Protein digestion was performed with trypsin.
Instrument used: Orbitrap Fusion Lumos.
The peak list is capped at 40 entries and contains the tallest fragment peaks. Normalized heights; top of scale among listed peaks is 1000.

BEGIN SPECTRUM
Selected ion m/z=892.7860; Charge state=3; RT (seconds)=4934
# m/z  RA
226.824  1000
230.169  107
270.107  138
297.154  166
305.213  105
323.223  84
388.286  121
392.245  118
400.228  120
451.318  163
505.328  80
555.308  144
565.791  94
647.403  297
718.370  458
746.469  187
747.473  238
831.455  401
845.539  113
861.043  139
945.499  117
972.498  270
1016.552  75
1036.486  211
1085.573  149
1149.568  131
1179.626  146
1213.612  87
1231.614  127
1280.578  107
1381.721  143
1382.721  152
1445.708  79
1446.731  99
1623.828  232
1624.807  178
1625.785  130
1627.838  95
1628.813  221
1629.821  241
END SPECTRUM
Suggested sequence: [TMTpro]-SYYINQGTPAQLGGMLVDM[Oxidation]AAR (confidence 50%); or [TMTpro]-SYYINQGTPAQLGGM[Oxidation]LVDMAAR (confidence 40%)
Neutral mass: 2675.336 Da
Fragment assignments for the leading candidate: 1036.486: y10+ | 1149.568: y11+ +L | 1445.708: y14+ +PAQ | 392.245: b1+ +[TMTpro]-S | 555.308: b2+ +Y | 718.370: b3+ +Y | 831.455: b4+ +I | 945.499: b5+ +N | 1231.614: b8+ +QGT | 400.228: y4-CH4SO+ | 1085.573: y11-CH4SO+ | 1381.721: y14-CH4SO+ | 1213.612: b8-H2O+ | 1623.828: b12-NH3+ | 297.154: PAQ internal | 305.213: cleaved tag | 1382.721: y14-CH4SO+ 13C